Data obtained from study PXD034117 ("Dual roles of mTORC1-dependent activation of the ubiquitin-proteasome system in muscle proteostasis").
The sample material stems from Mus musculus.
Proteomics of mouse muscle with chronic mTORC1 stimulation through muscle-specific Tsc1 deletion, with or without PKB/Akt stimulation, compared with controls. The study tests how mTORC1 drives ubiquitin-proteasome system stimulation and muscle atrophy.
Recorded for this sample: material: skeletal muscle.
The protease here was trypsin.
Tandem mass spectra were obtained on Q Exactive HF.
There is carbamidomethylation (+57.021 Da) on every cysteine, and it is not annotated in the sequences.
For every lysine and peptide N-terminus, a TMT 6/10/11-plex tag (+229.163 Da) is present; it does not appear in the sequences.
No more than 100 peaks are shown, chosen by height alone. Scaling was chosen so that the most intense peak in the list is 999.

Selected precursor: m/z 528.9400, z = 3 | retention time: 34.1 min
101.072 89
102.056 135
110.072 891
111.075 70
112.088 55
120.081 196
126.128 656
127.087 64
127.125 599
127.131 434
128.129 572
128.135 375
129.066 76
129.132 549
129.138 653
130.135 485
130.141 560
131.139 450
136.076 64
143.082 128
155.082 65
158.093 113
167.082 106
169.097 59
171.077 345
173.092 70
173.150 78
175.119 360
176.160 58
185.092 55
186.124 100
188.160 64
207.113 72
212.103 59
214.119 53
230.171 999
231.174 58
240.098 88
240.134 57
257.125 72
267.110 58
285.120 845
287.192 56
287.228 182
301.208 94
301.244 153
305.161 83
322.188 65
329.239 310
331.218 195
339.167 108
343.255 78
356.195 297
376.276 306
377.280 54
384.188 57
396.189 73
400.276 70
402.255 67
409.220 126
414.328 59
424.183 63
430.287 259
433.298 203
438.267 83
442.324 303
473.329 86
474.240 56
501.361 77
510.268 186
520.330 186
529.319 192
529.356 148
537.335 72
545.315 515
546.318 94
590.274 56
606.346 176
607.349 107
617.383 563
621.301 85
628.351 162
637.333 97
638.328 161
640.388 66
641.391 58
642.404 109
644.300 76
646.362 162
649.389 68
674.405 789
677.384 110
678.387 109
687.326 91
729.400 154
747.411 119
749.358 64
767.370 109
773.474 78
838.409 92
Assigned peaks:
m/z 175.119: y1 +R
m/z 322.188: y2 +F
m/z 409.220: y3 +S
m/z 510.268: y4 +T
m/z 638.328: y5 +Q
m/z 767.370: y6 +E
m/z 384.188: y6++
m/z 838.409: y7 +A
m/z 331.218: b1 +T
m/z 430.287: b2 +V
m/z 545.315: b3 +D
m/z 646.362: b4 +T
m/z 747.411: b5 +T
m/z 158.093: y1-NH3
m/z 305.161: y2-NH3
m/z 621.301: y5-NH3
m/z 749.358: y6-H2O
m/z 628.351: b4-H2O
m/z 729.400: b5-H2O
m/z 101.072: imm Q
m/z 102.056: imm E
m/z 112.088: imm R-NH3
m/z 120.081: imm F
m/z 230.171: cleaved tag
m/z 126.128: reporter
m/z 127.125: reporter
m/z 127.131: reporter
m/z 128.129: reporter
m/z 128.135: reporter
m/z 129.132: reporter
m/z 129.138: reporter
m/z 130.135: reporter
m/z 130.141: reporter
m/z 131.139: reporter
m/z 231.174: cleaved tag 13C
m/z 546.318: b3 13C
What it could be:
  TVDTTAEQTSFR [0.90]
Molecular formula: C64[13C]4H110N17[15N]O25
Calculated monoisotopic mass: 1583.7994 Da
Precursor error: -0.8 ppm
Share of listed intensity explained: 51%
Backbone bonds with an ion: 11 of 11
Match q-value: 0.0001
Protein: Titin (Ttn, A2ASS6)
Taxon: Mus musculus